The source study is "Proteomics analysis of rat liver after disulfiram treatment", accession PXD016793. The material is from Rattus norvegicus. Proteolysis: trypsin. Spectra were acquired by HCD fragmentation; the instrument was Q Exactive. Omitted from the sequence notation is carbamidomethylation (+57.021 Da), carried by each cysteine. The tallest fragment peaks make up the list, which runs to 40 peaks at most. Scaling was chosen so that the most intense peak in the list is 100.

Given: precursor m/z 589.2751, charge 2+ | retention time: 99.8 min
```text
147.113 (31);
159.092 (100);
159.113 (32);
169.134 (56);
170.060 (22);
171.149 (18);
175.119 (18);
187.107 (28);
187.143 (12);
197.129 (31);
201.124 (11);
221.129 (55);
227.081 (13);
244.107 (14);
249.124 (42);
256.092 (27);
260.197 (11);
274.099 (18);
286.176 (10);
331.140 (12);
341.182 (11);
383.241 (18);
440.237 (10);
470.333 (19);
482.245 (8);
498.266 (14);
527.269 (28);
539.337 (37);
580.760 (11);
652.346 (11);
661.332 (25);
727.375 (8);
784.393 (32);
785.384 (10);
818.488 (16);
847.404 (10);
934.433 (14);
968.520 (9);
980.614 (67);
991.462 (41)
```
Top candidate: WGSWYDHVK
Confidence: confident
Modifications: none
Formula: C57H72N14O14
Calculated mass: 1176.5352 Da
Intensity explained: 30%
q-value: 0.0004
Order not fixed by the main ion series: H7-V8
Labelled peaks:
* 147.113 = y1
* 159.092 = Imm-W
* 244.107 = b2
* 331.140 = b3
* 383.241 = y3
* 498.266 = y4
* 580.760 = prec-NH3^2
* 661.332 = y5
* 847.404 = y6
* 934.433 = y7
* 991.462 = y8